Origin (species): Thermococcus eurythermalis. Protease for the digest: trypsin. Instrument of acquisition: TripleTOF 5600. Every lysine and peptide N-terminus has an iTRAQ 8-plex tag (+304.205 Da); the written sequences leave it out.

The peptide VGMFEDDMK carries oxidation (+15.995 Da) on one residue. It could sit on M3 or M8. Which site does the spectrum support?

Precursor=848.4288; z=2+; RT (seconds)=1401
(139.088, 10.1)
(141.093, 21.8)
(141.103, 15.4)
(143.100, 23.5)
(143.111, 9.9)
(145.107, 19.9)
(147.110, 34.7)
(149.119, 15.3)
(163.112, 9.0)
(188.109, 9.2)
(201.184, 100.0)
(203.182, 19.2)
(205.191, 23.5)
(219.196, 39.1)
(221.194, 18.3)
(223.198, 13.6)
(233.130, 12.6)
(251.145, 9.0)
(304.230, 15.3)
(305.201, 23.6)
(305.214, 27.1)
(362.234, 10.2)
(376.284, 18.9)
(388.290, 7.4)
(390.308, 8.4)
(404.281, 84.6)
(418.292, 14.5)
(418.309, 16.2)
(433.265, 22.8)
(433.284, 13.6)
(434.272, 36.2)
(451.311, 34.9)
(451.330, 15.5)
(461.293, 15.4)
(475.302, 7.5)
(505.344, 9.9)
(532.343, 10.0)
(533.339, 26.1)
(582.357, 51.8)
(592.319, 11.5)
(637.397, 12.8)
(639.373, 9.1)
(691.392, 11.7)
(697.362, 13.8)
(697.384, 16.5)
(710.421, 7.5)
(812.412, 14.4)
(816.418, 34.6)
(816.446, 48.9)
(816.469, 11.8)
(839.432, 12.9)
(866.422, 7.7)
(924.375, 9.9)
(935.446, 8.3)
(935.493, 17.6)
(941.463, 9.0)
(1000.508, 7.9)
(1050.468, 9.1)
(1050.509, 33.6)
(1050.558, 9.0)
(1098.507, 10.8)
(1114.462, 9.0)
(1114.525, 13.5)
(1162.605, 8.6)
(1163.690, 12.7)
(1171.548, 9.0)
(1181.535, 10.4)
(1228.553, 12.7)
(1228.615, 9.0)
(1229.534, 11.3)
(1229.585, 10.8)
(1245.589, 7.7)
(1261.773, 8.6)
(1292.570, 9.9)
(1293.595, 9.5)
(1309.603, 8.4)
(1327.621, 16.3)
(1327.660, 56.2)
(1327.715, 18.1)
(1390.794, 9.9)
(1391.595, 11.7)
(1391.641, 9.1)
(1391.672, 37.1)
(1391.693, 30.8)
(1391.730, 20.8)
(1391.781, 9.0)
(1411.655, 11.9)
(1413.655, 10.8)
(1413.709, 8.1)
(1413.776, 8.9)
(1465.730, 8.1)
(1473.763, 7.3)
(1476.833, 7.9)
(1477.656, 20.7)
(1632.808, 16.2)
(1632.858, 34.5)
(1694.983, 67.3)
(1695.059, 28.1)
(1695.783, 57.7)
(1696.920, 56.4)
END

M3 is the site: VGM[Oxidation]FEDDMK. ion(s): y2 at 582.357, y3 at 697.384 and y4 at 812.412 | fits: M3 | does not fit: M8.

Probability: 99%
Fragment annotation: 451.31 -> y1; 582.36 -> y2; 697.38 -> y3; 812.41 -> y4; 941.46 -> y5; 1292.57 -> y8; 404.28 -> b1; 461.29 -> b2; 1114.53 -> b7; 1245.59 -> b8; 1171.55 -> y7-CH4SO; 866.42 -> b5-H2O; 1050.51 -> b7-CH4SO; 1181.54 -> b8-CH4SO; 376.28 -> a1; 839.43 -> precursor-H2O²⁺; 305.21 -> intact tag